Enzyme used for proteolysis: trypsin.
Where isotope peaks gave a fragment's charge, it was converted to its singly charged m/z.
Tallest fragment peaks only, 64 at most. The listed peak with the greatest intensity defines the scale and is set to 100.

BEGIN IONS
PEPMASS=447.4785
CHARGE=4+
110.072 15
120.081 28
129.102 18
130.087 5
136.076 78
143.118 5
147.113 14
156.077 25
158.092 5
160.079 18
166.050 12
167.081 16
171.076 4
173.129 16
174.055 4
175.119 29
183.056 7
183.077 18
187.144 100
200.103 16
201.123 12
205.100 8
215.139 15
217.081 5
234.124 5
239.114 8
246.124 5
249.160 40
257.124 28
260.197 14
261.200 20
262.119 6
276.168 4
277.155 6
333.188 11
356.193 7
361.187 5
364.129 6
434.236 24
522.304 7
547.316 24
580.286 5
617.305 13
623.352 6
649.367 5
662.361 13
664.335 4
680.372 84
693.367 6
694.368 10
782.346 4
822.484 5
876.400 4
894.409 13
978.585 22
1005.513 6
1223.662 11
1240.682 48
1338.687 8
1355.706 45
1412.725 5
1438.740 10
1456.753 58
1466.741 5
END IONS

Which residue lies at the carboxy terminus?
Arginine, R.

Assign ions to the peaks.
{"1456.753": "y12+", "1240.682": "y10+", "1355.706": "y11+", "175.119": "y1+", "120.081": "imm F", "434.236": "y4+", "547.316": "y5+", "978.585": "y8+", "183.077": "b2-NH3+", "200.103": "b2+", "333.188": "y3+", "1223.662": "y10-NH3+", "1438.740": "y12-H2O+", "1338.687": "y11-NH3+", "158.092": "y1-NH3+", "822.484": "y7+"}

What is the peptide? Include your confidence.
AQMTDFDRFKLTSAR (almost certain, 99%)